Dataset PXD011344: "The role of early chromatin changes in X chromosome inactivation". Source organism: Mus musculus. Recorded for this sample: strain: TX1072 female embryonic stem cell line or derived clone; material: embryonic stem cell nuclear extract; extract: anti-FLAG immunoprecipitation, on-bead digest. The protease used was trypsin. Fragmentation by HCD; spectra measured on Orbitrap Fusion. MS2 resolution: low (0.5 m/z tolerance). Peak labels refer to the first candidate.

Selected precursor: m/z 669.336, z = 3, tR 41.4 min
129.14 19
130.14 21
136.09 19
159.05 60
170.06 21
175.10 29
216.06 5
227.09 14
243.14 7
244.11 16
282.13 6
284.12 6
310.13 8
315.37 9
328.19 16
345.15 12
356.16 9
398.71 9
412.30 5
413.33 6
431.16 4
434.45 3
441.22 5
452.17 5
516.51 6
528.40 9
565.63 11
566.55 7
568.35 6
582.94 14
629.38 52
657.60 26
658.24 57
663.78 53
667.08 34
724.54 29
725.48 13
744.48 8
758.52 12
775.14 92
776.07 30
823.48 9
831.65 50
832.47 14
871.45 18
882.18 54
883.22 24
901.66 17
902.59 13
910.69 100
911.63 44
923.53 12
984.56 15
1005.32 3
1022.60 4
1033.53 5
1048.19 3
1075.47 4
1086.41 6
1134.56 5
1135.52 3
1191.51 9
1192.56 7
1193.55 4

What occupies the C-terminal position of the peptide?
R (arginine).

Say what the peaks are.
y1 +R: 175.10
y5: 629.38
y5^2+: 315.37
y6 +D: 744.48
y8^2+ +MR: 516.51
y9^2+ +V: 565.63
y11^2+ +CV: 667.08
y12^2+ +D: 724.54
y13^2+ +T: 775.14
y14^2+ +L: 831.65
y15^2+ +T: 882.18
y16^2+ +G: 910.69
b2 +WG: 244.11
b3 +T: 345.15
y16-H2O^2+: 901.66
a2: 216.06
parent-H2O^3+: 663.78
imm. W: 159.05

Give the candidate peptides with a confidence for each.
WGTLTDCVVMRDPQTKR
Estimated probability: 0.99

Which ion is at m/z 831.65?
It is y14^2+ at m/z 831.65: the last 14 residues (LTDCVVMRDPQTKR), charge 2+.

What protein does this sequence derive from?
Heterogeneous nuclear ribonucleoprotein A3 (Hnrnpa3, Q8BG05), residues 58 to 74 (shared; other genes: 1).